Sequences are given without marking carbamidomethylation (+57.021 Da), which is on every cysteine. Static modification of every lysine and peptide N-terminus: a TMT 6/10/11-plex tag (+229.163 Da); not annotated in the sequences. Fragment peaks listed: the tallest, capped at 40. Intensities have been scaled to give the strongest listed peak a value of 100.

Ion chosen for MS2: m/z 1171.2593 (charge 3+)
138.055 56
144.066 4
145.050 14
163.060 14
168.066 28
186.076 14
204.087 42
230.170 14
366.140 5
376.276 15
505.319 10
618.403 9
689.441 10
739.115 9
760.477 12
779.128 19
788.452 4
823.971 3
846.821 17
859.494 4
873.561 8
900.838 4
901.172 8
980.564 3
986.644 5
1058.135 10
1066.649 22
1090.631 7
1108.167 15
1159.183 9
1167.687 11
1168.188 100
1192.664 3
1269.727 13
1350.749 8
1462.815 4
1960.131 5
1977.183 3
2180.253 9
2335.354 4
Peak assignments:
138.055,HexNAc fragment
144.066,HexNAc fragment
168.066,HexNAc-2H2O
186.076,HexNAc-H2O
204.087,HexNAc
230.170,whole tag
366.140,HexHexNAc
376.276,y1
505.319,y2
618.403,y3
689.441,y4
760.477,y5
779.128,Y1 3+
846.821,Y2 3+
873.561,y6
900.838,Y3 3+
901.172,Y3 3+ isotope
986.644,y7
1066.649,Y0 2+
1168.188,Y1 2+
1269.727,Y2 2+
1350.749,Y3 2+
2335.354,Y1
ID: N(HexNAc2Hex6)STKQEILAALEK with an M+1 precursor
Estimated probability: 90%
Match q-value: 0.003
Source protein: Prosaposin (PSAP, P07602)

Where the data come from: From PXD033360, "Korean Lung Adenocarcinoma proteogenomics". The sample was prepared from Homo sapiens. The sample: material: lung tissue; clinical group: never-smoker lung adenocarcinoma without EGFR or ALK alteration; extract: tryptic peptides, high-pH reversed-phase fraction, global proteome; fraction: 7. Peptides were generated by digestion with trypsin. Spectra were acquired by HCD fragmentation; the instrument was Q Exactive.